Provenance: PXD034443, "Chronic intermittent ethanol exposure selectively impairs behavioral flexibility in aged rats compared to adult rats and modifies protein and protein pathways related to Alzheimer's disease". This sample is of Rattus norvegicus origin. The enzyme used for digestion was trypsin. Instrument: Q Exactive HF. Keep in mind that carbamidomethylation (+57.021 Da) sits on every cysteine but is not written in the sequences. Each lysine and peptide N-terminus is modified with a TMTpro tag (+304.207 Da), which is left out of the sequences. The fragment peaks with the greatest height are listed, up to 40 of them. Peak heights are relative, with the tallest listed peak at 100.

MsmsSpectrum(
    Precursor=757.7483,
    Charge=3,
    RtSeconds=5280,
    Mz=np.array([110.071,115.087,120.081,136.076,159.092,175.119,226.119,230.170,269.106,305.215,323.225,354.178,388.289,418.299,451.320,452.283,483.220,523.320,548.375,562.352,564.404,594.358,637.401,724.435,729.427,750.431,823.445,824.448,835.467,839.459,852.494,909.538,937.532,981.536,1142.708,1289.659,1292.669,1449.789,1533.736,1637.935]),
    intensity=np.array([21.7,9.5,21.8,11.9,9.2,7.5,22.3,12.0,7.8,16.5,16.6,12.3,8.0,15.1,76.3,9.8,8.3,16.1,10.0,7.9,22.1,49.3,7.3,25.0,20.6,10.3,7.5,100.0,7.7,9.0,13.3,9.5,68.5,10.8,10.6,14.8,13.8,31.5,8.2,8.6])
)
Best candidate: ISGFDLPQQEQCLK (very high)
Molecular formula: C88[13C]14H165N21[15N]4O30S
Calculated mass: 2270.2226 Da
Precursor mass error: +0.2 ppm
Bond coverage: 9 of 13
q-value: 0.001
Protein match: Interferon gamma inducible protein, isoform CRA_a (Ifi47, A6HDU9)
Residues: 318-331
Species: Rattus norvegicus
Observed mass: 2270.223 Da
Specificity: one end was not made by the enzyme
What each peak is: 451.320 y1 | 564.404 y2 | 724.435 y3 | 852.494 y4 | 981.536 y5 | 418.299 b1 | 562.352 b3 | 824.448 b5 | 937.532 b6 | 835.467 y4-NH3 | 909.538 a6 | 226.119 internal-PQ | 354.178 internal-PQQ | 483.220 internal-PQQE | 120.081 Imm-F | 305.215 whole tag